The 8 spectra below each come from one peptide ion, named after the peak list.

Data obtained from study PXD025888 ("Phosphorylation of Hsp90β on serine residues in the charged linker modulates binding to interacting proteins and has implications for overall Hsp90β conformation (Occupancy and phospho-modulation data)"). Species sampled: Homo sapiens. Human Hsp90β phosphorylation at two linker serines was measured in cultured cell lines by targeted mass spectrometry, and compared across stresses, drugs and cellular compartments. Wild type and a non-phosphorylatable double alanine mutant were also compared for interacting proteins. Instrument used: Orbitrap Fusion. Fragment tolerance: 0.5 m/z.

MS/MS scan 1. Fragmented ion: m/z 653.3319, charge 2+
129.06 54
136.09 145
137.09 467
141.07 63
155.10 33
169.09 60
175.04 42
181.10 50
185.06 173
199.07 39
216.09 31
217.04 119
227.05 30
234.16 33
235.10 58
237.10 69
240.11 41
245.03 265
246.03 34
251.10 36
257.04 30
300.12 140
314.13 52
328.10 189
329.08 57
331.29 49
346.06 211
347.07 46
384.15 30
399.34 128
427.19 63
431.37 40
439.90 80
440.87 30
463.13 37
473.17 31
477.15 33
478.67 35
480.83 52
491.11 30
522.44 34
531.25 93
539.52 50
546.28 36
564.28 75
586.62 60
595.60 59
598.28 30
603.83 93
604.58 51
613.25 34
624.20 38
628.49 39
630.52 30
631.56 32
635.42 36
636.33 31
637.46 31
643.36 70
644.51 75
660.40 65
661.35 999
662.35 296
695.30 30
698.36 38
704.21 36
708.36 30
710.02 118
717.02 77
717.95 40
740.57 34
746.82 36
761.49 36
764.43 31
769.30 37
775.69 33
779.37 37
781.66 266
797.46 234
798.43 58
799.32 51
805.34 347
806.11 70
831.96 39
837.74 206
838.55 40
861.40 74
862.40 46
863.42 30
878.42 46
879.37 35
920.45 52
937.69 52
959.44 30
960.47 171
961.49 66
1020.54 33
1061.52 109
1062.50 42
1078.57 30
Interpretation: DETYK(+8)PHLER(+10), probability 99%
Labelled peaks:
immonium Y	136.09
y1+	185.06
a2+	217.04
b2-H2O+	227.05
b2+	245.03
y2+	314.13
b3-H2O+	328.10
b3+	346.06
y6++	399.34
y3+	427.19
b4-H2O+	491.11
y8++	531.25
y4-H2O+	546.28
y4+	564.28
y5-H2O+	643.36
y5+	661.35
y5+ isotope	662.35
y6-H2O+	779.37
y6+	797.46
y6+ isotope	798.43
b7-H2O+	861.40
b7+	879.37
y7+	960.47
y7+ isotope	961.49
y8+	1061.52
y8+ isotope	1062.50

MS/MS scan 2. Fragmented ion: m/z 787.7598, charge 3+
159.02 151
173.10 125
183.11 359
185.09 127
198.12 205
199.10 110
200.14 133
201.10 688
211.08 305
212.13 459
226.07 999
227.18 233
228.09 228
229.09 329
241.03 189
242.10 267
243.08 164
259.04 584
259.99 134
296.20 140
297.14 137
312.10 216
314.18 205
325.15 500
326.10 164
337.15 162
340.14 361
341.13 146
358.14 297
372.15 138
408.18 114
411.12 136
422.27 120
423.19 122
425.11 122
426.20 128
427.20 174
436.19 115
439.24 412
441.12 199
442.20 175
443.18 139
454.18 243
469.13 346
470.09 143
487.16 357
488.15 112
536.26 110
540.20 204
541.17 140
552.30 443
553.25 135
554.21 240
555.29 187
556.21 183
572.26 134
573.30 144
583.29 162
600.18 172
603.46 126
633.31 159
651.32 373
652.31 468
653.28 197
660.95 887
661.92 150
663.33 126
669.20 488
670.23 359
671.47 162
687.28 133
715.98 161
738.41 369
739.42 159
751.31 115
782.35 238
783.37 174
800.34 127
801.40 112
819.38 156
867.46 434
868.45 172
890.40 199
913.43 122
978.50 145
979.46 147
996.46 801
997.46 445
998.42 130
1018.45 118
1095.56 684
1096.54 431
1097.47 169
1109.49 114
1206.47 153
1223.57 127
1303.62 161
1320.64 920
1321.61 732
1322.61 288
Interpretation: EVEEISLLQPQVEESVLNLGK(+8), probability 99%
Labelled peaks:
a2+	201.10
b2-H2O+	211.08
y2+	212.13
b2+	229.09
y3+	325.15
b3-H2O+	340.14
b3+	358.14
y4+	439.24
b4-H2O+	469.13
b4-H2O+ isotope	470.09
b4+	487.16
b4+ isotope	488.15
y5+	552.30
y5+ isotope	553.25
a5+	572.26
b5+	600.18
y6+	651.32
y12++	660.95
b6+	687.28
y7+	738.41
y7+ isotope	739.42
b7-H2O+	782.35
b7+	800.34
y8+	867.46
y8+ isotope	868.45
b8+	913.43
y9-H2O+	978.50
y9-NH3+	979.46
y9+	996.46
y9+ isotope	997.46
y10+	1095.56
y10+ isotope	1096.54
y11+	1223.57
y12+	1320.64
y12+ isotope	1321.61

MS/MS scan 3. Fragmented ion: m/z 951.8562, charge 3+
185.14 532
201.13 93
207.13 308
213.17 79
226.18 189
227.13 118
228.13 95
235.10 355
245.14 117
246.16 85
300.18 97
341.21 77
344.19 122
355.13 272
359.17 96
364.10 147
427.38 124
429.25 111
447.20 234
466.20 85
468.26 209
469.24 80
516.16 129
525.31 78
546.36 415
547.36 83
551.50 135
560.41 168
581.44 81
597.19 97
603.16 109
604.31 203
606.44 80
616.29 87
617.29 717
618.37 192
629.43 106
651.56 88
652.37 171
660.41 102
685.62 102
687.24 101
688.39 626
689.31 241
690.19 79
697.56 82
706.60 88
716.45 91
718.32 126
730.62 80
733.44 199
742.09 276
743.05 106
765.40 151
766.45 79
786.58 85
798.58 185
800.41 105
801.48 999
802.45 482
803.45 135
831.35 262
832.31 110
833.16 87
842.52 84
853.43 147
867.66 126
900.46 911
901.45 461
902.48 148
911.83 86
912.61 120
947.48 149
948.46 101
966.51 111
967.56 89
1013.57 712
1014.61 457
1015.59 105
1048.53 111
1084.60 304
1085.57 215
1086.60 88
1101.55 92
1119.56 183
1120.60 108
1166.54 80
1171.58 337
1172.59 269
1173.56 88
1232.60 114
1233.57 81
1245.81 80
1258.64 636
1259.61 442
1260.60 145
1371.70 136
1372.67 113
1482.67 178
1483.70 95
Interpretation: AYEPQELK(+8)PFVTAISSALVIAAVFDR(+10), probability 99%
Labelled peaks:
y1+	185.14
a2+	207.13
b2+	235.10
y2+	300.18
b3+	364.10
y3+	447.20
y4+	546.36
y4+ isotope	547.36
b10++	606.44
y5+	617.29
y5+ isotope	618.37
y6+	688.39
y6+ isotope	689.31
b6+	718.32
b13++	742.09
b14++ or y22+++	798.58
y7+	801.48
y7+ isotope	802.45
b7+	831.35
b7+ isotope	832.31
y8+	900.46
y8+ isotope	901.45
y9+	1013.57
y9+ isotope	1014.61
y10+	1084.60
y10+ isotope	1085.57
b21++	1119.56
y11+	1171.58
y11+ isotope	1172.59
y23++	1245.81
y12+	1258.64
y12+ isotope	1259.61
y13+	1371.70
y13+ isotope	1372.67
b13+	1482.67
b13+ isotope	1483.70

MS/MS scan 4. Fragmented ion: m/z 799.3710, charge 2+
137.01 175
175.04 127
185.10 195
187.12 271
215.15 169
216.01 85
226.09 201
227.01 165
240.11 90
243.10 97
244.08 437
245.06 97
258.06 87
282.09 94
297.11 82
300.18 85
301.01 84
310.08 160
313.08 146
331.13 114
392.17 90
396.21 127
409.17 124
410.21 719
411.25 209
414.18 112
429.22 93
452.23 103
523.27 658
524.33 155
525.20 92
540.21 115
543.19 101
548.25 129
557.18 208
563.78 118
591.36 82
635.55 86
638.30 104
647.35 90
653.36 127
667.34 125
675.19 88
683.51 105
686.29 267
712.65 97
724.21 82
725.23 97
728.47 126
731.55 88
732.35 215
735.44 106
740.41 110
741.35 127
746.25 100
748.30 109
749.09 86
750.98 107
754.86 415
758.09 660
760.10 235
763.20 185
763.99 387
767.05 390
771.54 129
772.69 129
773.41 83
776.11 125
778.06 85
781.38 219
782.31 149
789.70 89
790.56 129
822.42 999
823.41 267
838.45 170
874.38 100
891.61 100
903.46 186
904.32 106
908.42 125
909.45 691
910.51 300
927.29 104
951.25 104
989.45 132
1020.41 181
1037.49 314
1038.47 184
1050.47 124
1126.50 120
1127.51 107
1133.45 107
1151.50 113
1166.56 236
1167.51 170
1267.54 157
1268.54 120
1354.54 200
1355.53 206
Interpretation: DQSTEQSPSDLPQR(+10), probability 99%
Labelled peaks:
y1+	185.10
b2-H2O+	226.09
b2+	244.08
b3-H2O+ or y2+	313.08
b3+	331.13
y3-H2O+	392.17
y3+	410.21
y3+ isotope	411.25
b4-H2O+	414.18
y4+	523.27
y4+ isotope	524.33
b5-H2O+	543.19
y5+	638.30
y6+	725.23
parent-H2O++	790.56
y7+	822.42
y7+ isotope	823.41
y8+	909.45
y8+ isotope	910.51
y9+	1037.49
y9+ isotope	1038.47
y10+	1166.56
y10+ isotope	1167.51
y11+ or b12-H2O+	1267.54
y12+	1354.54
y12+ isotope	1355.53

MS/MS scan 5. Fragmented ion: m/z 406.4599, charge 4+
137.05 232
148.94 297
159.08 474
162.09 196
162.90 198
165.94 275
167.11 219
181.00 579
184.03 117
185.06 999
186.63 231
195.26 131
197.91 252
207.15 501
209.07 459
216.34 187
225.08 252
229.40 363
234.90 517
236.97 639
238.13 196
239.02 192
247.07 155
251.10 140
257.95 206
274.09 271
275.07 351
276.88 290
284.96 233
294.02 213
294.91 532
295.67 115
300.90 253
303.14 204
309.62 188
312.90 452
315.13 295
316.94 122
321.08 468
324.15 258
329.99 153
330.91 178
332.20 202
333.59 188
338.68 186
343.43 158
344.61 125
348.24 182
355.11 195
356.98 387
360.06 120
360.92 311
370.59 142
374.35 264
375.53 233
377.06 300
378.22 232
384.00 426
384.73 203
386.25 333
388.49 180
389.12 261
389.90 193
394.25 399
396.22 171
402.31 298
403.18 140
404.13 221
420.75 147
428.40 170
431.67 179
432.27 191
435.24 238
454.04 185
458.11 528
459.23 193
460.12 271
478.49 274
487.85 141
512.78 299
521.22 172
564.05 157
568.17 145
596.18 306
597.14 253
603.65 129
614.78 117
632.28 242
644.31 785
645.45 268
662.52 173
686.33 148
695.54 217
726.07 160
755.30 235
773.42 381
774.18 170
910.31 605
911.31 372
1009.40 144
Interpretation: QNPHHVHEWHK(+8)R(+10), probability 99%
Labelled peaks:
immonium W	159.08
y1+	185.06
y2-H2O+	303.14
y2+	321.08
b6++	356.98
y3+	458.11
y3+ isotope	459.23
b5-H2O+	596.18
y4+	644.31
y4+ isotope	645.45
y5+	773.42
y6+	910.31
y6+ isotope	911.31
y7+	1009.40

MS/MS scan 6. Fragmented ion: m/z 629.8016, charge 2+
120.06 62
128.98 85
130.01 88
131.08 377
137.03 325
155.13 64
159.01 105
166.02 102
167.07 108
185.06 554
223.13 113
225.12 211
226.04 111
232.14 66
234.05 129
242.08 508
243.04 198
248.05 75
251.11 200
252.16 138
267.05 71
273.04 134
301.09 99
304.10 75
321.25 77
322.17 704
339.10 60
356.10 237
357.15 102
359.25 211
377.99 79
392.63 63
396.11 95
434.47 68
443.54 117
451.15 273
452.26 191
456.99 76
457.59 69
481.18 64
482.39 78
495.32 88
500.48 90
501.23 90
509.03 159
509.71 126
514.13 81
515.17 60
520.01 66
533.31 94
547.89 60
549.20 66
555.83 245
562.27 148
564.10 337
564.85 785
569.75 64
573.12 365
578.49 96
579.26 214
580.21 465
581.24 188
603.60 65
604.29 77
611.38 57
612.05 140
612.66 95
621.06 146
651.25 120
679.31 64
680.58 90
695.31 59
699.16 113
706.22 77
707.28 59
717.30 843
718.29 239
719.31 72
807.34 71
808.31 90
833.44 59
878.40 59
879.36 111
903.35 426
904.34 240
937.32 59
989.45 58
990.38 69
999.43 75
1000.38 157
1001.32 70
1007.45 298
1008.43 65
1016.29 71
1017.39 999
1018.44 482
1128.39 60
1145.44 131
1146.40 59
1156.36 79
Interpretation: IQNWHEEHR(+10), probability 99%
Labelled peaks:
immonium W	159.01
y1-H2O+	167.07
y1+	185.06
b2-NH3+	225.12
b2+	242.08
y2-H2O+	304.10
y2+	322.17
b3-NH3+	339.10
b3+	356.10
y5++	359.25
y3+	451.15
y8++	573.12
y4+	580.21
y4+ isotope	581.24
a5+	651.25
b5+	679.31
y5+	717.30
y5+ isotope	718.29
b6+	808.31
y6+	903.35
y6+ isotope	904.34
b7+	937.32
y7-H2O+	999.43
y7-NH3+	1000.38
y7-NH3+ isotope	1001.32
y7+	1017.39
y7+ isotope	1018.44
y8-NH3+	1128.39
y8+	1145.44
y8+ isotope	1146.40

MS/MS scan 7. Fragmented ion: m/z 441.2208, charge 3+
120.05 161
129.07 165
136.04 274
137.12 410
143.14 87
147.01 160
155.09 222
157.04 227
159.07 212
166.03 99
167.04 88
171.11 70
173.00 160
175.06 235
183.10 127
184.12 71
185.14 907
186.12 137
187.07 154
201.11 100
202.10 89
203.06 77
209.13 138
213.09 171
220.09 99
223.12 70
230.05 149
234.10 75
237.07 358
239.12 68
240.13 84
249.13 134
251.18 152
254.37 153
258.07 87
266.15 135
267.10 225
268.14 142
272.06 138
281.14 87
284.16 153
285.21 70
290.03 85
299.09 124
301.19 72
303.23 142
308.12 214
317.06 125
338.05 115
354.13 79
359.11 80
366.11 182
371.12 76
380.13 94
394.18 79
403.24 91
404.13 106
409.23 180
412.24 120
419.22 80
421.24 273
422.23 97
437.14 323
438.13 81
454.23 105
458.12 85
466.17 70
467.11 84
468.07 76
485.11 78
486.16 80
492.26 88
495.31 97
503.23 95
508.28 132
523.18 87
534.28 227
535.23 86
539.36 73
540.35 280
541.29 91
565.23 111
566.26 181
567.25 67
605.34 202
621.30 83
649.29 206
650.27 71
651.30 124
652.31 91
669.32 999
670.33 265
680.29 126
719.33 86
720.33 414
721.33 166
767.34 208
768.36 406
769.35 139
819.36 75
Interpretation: VSSDNVADLHEK(+8), probability 99%
Labelled peaks:
y1-H2O+	137.12
y1+	155.09
a2+	159.07
b2+	187.07
y2-H2O+	266.15
y2+	284.16
b4-H2O+	371.12
y3-NH3+	404.13
y3+	421.24
y3+ isotope	422.23
b5-H2O+	485.11
b5-NH3+	486.16
b5+	503.23
y4+	534.28
y4+ isotope	535.23
y5+	649.29
y5+ isotope	650.27
y6+	720.33
y6+ isotope	721.33
y7+	819.36

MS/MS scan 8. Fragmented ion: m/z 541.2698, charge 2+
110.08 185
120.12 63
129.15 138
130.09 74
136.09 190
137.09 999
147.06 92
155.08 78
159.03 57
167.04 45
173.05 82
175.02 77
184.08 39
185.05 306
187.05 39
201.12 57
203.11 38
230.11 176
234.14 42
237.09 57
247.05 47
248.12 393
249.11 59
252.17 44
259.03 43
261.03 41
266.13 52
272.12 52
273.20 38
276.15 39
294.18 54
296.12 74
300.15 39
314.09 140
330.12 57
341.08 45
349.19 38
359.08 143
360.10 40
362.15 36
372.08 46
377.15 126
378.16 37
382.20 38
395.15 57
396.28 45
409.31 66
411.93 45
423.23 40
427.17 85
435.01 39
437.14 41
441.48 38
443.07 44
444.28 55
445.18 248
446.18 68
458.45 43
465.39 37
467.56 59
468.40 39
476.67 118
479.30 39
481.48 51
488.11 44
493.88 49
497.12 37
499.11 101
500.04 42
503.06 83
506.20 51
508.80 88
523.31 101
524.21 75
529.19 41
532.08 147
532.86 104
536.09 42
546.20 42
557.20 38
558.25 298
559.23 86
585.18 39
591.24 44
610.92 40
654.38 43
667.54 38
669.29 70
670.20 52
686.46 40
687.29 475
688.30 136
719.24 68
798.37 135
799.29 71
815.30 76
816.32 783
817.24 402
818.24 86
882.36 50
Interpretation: EK(+8)EELMER(+10), probability 99%
Labelled peaks:
y1-H2O+	167.04
y1+	185.05
b2-H2O+	248.12
b2+	266.13
y2-H2O+	296.12
y2+	314.09
b3-H2O+	377.15
b3+	395.15
y3-H2O+	427.17
y3+	445.18
y3+ isotope	446.18
y7++	476.67
b4-H2O+	506.20
parent-H2O++	532.08
y4+	558.25
y4+ isotope	559.23
y5-H2O+	669.29
y5+	687.29
y5+ isotope	688.30
y6-H2O+	798.37
y6+	816.32
y6+ isotope	817.24